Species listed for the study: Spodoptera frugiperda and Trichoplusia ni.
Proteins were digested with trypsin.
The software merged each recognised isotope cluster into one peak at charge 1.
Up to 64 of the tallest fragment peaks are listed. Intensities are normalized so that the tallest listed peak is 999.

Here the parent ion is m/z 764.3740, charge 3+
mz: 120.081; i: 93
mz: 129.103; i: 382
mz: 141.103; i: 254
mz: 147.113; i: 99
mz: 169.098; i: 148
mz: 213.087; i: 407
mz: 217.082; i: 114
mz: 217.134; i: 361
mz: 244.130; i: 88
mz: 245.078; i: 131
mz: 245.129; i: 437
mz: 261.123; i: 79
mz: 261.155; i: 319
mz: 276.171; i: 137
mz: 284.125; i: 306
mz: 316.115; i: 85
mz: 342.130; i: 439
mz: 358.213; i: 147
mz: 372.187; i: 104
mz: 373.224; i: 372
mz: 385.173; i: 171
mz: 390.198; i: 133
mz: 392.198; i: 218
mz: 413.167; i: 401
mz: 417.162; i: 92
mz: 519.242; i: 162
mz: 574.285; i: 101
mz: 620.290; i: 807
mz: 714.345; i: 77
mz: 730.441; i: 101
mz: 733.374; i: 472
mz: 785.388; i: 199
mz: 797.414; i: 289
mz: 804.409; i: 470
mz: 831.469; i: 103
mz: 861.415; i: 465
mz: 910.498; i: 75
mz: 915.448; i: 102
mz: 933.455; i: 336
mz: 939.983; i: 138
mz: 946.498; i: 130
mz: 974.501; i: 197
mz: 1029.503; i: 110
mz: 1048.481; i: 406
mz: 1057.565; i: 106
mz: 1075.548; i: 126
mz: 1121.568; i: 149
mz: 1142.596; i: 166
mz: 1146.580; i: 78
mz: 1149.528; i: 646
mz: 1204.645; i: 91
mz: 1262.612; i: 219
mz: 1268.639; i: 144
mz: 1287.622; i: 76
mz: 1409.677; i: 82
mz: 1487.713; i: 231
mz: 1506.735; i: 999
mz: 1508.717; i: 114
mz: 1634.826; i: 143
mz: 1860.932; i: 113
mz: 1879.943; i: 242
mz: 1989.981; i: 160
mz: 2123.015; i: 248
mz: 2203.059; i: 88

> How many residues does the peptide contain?
20 residues.

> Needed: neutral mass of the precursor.
Computed: 2290.100 Da. Method: (m/z − 1.00728) × 3.

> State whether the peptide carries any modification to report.
None to report.

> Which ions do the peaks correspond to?
F immonium at 120.08; y1-H2O at 129.10; a2 at 141.10; y1 at 147.11; b2 at 169.10; int PD at 213.09; int TD at 217.08; int PF-CO at 217.13; y2-NH3 at 244.13; int DE at 245.08; int PF at 245.13; y2 at 261.16; int FK at 276.17; b3 at 284.13; int DEA at 316.12; int PDE at 342.13; int PFL at 358.21; y3-H2O at 372.19; int PFK at 373.22; a4 at 385.17; y3 at 390.20; b4 at 413.17; int TDEA at 417.16; y4 at 519.24; int PFLTD at 574.29; y5 at 620.29; int PDEPFK at 714.35; y6 at 733.37; b7 at 785.39; y7 at 804.41; y8-H2O at 915.45; y8 at 933.46; y16++ at 939.98; b9 at 1029.50; y9 at 1048.48; b10 at 1142.60; y10 at 1149.53; y11 at 1262.61; y12 at 1409.68; b13 at 1487.71; y13 at 1506.74; y14 at 1634.83; y16-H2O at 1860.93; y17-H2O at 1989.98; y18 at 2123.02; y19-NH3 at 2203.06

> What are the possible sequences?
APDEPFKPFLTDEAITEENK (0.99)